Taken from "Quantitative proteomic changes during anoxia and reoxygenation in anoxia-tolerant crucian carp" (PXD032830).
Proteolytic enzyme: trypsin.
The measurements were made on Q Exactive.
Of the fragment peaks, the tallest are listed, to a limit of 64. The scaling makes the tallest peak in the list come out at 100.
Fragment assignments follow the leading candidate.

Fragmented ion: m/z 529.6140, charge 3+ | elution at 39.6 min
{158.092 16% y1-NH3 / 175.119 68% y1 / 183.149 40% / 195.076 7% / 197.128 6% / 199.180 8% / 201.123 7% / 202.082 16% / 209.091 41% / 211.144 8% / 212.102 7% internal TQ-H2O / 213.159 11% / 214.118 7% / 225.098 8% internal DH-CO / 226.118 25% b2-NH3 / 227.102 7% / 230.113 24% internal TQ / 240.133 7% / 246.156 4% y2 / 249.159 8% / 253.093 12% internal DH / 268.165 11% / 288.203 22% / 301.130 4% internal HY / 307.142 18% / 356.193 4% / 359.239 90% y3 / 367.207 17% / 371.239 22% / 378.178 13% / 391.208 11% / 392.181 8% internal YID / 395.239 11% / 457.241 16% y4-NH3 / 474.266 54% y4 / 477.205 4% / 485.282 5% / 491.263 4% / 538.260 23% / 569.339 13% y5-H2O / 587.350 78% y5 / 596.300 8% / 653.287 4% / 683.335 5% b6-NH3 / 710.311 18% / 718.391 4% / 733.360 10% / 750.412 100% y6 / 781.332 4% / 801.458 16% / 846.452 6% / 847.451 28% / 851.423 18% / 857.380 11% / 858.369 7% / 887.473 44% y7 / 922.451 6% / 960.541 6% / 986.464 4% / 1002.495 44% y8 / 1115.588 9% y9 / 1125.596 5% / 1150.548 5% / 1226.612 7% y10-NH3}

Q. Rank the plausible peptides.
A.
* NKTQIDHYIDIAR (very strong, 99%)

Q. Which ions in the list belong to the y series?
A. y1, y2, y3, y4, y5, y6, y7, y8 and y9.

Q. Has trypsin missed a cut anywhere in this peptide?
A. Missed cleavage count: 1; located after K2.

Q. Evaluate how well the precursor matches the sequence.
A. Theoretical m/z 529.6144; mass error -0.7 ppm.